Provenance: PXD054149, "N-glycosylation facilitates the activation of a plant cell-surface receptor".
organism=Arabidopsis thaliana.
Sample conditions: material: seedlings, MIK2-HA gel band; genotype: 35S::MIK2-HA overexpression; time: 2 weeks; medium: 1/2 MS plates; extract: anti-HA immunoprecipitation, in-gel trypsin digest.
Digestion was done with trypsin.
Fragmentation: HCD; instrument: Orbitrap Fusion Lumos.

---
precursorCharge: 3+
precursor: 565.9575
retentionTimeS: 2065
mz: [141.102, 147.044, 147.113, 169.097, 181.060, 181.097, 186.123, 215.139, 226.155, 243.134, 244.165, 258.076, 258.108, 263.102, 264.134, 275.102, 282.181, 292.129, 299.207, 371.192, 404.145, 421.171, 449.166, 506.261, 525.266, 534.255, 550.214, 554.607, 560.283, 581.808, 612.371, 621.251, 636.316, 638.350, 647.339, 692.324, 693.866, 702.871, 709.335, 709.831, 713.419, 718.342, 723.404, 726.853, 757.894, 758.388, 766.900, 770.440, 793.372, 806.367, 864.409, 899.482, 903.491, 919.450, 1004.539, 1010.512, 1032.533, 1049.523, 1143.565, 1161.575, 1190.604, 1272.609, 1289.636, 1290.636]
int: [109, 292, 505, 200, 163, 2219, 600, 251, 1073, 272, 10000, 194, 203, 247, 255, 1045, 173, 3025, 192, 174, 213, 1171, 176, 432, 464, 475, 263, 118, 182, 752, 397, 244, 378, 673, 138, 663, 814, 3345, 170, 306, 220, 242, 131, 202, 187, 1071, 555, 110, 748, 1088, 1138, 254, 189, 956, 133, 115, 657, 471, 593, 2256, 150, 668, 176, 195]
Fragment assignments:
ion	m/z
y1	147.113
y2	244.165
y4	506.261
y6	692.324
y7	793.372
y8	864.409
y9	1049.523
y9^2	525.266
y10^2	581.808
y11^2	638.350
y12^2	702.871
y13^2	766.900
b2	292.129
b3	421.171
b4	534.255
b5	647.339
b7	903.491
b8	1004.539
b10	1190.604
b12^2	726.853
y2-18	226.155
y12-18^2	693.866
y13-18^2	757.894
y13-17^2	758.388
b2-17	275.102
b3-17	404.145
b12-17^2	718.342
a2	264.134
precursor-17^3	560.283
int. EI-28	215.139
int. EI	243.134
int. QE	258.108
int. FD	263.102
int. IK(cam)	299.207
int. QEI	371.192
int. GEFD	449.166
Sequences that fit:
1. YQEIIK(cam)ATGEFDPK	0.90
Theoretical neutral mass: 1694.8516 Da
Observed mass: 1694.851 Da
Residues the ladder does not order: G9-E10, F11-D12